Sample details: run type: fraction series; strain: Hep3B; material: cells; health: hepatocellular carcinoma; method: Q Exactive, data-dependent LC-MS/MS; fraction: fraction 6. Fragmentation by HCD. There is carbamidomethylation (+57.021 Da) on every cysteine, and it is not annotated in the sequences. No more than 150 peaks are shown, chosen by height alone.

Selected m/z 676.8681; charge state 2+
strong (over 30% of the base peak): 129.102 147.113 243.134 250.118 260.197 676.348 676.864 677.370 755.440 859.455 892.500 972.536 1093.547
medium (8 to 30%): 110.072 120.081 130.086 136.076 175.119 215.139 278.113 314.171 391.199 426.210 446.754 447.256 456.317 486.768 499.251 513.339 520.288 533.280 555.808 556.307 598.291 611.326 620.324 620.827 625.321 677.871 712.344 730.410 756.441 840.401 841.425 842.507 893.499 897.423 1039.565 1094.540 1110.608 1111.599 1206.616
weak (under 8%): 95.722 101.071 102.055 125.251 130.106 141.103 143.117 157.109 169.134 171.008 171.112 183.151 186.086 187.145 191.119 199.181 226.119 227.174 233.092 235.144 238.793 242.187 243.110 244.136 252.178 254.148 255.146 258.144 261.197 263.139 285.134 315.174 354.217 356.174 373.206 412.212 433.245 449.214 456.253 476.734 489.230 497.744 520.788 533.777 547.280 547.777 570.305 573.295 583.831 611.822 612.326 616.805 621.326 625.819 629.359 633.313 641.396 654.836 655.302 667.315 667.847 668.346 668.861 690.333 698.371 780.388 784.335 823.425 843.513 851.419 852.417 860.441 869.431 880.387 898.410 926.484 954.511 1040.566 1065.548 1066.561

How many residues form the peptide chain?
Residues: 12.

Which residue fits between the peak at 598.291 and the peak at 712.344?
Between the peaks lies a gap of 114.053, matching asparagine (N), for which the residue mass is 114.043.

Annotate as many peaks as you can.
y1 147.113; b2 243.134; y1-H2O 129.102; y2 260.197; y7 755.440; y8 892.500; b10 1093.547; a2 215.139; y8^2 446.754; b3 314.171; imm. H 110.072; y10^2+i 556.307; y10^2 555.808; y1-NH3 130.086; y10 1110.608; b8 897.423; y8+i 893.499; y9^2 520.288; y11^2+i 620.827; y5 513.339; y7+i 756.441; b5 598.291; b11 1206.616; y9 1039.565; y8^2+i 447.256; b7 840.401; b6 712.344; y11^2 620.324; imm. F 120.081; y11-H2O^2 611.326; y4 456.317; y9^2+i 520.788; a5 570.305; b9-NH3^2 489.230; a10 1065.548; y9+i 1040.566; imm. E 102.055; y6 641.396; internal-FH 285.134; b8^2 449.214; y11-H2O^2+i 611.822; b2+i 244.136; b3+i 315.174; internal-AFH 356.174; imm. Q 101.071; b10^2 547.280; b8-NH3 880.387; y11-H2O^2+2i 612.326; b9^2 497.744; a8 869.431; a10+i 1066.561; y2-H2O 242.187; b10^2+i 547.777; internal-NQ 243.110; internal-GPV 254.148; y11^2+2i 621.326; y1-H2O+i 130.106; internal-QG 186.086

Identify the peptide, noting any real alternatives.
1. LEAFHNQGPVIK, 99%

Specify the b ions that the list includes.
b2, b3, b5, b6, b7, b8, b9, b10 and b11.

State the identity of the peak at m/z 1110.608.
The annotation at m/z 1110.608 is y10, which stands for the last 10 residues (AFHNQGPVIK), charge 1+.

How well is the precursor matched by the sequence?
theoretical_mz=676.8697; error=-2.4 ppm.